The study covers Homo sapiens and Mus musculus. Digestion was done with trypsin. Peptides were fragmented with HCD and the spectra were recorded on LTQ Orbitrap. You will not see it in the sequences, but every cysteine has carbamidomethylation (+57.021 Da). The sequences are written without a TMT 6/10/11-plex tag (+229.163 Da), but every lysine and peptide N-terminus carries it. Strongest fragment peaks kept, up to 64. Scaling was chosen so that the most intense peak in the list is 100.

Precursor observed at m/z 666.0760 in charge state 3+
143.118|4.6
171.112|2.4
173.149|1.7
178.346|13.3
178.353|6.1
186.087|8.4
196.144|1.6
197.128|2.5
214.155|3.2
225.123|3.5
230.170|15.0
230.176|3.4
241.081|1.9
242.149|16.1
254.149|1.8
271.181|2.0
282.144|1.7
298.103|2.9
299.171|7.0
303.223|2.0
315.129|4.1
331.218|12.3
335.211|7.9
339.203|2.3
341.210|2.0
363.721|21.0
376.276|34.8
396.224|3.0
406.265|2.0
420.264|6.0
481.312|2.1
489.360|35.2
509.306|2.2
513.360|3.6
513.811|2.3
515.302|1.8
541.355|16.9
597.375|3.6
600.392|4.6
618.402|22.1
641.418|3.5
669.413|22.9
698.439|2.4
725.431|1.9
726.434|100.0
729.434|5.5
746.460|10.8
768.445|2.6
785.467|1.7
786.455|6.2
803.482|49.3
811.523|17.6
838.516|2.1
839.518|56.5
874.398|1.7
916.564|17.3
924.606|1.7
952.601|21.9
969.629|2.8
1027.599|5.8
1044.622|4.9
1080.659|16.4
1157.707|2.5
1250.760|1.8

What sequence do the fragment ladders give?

Since the precursor at m/z 666.0760 has charge 3+, its neutral mass is 1995.206 Da.

y series | from C-terminus | start H2O + H+ (19.018):
y1 376.276: +357.258 = K(+229.16)
y2 489.360: +113.084 = L/I
y3 618.402: +129.042 = E
y4 746.460: +128.058 = Q
y5 803.482: +57.022 = G
y6 916.564: +113.082 = L/I
y7 1044.622: +128.058 = Q
y8 1157.707: +113.085 = L/I
Going from the last y ion to the whole peptide (MH+): 838.51 = unidentified residues

b series from the N-terminal end, starting value H+ (1.007):
b1 331.218: +330.211 = T with the terminal +229.16
b3 541.355: +210.137 = a gap that could be L/I + P
b4 669.413: +128.058 = Q
b5 726.434: +57.021 = G
b6 839.518: +113.084 = L/I
b7 952.601: +113.083 = L/I
b8 1080.659: +128.058 = Q
b10 1250.760: +170.101 = a gap that could be A + V, or G + L/I

Partial sequence: T[210.137]QGLLQLGQELK. Each L may be isoleucine.

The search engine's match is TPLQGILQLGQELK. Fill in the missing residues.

210.137 Da is PL, whose residues add up to 210.137.
The peptide's calculated mass is 1995.213 Da.

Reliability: 0.99
Labelled peaks:
| m/z | ion |
|---|---|
| 726.434 | b5+ |
| 839.518 | b6+ |
| 803.482 | y5+ |
| 489.360 | y2+ |
| 376.276 | y1+ |
| 669.413 | b4+ |
| 618.402 | y3+ |
| 952.601 | b7+ |
| 811.523 | a6+ |
| 916.564 | y6+ |
| 541.355 | b3+ |
| 1080.659 | b8+ |
| 242.149 | internal LQ |
| 230.170 | intact tag |
| 331.218 | b1+ |
| 746.460 | y4+ |
| 186.087 | internal QG |
| 299.171 | internal LQG |
| 786.455 | y5-NH3+ |
| 1027.599 | y7-NH3+ |
| 729.434 | y4-NH3+ |
| 1044.622 | y7+ |
| 143.118 | internal GI-CO |
| 600.392 | y3-H2O+ |
| 315.129 | internal GQE |
| 513.360 | a3+ |
| 641.418 | a4+ |
| 214.155 | internal LQ-CO |
| 396.224 | internal PLQG |
| 1157.707 | y8+ |
| 698.439 | a5+ |
| 171.112 | internal GI |
| 339.203 | internal PLQ |
| 513.811 | y7-H2O++ |
| 509.306 | internal PLQGI |
| 303.223 | a1+ |
| 1250.760 | b10+ |
| 924.606 | a7+ |
| 785.467 | y5-H2O+ |